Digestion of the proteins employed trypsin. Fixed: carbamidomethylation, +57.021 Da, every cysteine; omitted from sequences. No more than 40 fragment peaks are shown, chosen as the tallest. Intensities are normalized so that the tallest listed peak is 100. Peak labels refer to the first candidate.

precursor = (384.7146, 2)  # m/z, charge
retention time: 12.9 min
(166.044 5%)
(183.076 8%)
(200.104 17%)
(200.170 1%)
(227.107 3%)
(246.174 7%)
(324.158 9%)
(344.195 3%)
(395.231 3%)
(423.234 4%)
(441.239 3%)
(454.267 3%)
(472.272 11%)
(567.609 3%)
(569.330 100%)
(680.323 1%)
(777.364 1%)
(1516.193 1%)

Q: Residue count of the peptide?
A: The peptide has 7 residues.

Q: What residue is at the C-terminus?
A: It is lysine (K).

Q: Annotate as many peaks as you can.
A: 246.174 y2 +VK | 472.272 y4 +PE | 569.330 y5 +P | 200.104 b2 +AQ | 454.267 y4-H2O | 183.076 b2-NH3 | 227.107 int(PE) | 324.158 int(PPE)

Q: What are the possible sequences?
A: AQPPEVK (0.98)

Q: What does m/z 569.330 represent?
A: That peak, m/z 569.330, is y5: the last 5 residues (PPEVK), charge 1+.

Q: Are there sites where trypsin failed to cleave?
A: Count: 0.